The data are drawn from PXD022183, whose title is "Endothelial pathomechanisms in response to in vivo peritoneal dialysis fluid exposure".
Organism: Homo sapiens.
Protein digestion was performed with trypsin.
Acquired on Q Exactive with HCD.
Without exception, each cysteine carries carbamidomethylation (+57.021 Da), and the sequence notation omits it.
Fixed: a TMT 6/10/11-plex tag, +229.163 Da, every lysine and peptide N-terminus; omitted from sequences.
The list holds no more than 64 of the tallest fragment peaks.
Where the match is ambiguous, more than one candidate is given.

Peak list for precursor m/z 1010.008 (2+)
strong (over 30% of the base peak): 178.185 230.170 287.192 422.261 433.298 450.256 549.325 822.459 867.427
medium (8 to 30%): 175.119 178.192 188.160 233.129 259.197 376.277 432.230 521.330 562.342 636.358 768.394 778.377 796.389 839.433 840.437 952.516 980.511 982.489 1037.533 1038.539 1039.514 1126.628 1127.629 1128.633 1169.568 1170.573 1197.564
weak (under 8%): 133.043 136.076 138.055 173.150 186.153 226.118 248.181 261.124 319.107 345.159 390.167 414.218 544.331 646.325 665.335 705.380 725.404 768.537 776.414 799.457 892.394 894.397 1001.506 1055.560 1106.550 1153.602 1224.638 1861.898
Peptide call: GYVSCALGCPYEGK
Confidence: high, 99%
Molecular formula: C83[13C]8H141N19[15N]2O26S2
Intensity explained: 73%
Residues whose order the peaks leave open: none
Matched peaks: {"y1": 376.28, "y2": 433.30, "y3": 562.34, "y4": 725.40, "y5": 822.46, "y6": 982.49, "y7": 1039.51, "b1": 287.19, "b2": 450.26, "b3": 549.33, "b4": 636.36, "b5": 796.39, "b6": 867.43, "b7": 980.51, "b8": 1037.53, "b9": 1197.56, "y3-H2O": 544.33, "b5-H2O": 778.38, "a1": 259.20, "a2": 422.26, "a3": 521.33, "a5": 768.39, "a6": 839.43, "a7": 952.52, "a9": 1169.57, "precursor-NH3^2": 1001.51, "int(PY-CO)": 233.13, "int(PY)": 261.12, "int(SCA)": 319.11, "int(CAL)": 345.16, "int(PYE)": 390.17, "immonium C(cam)": 133.04, "immonium Y": 136.08, "whole tag": 230.17, "b8 isotope": 1038.54}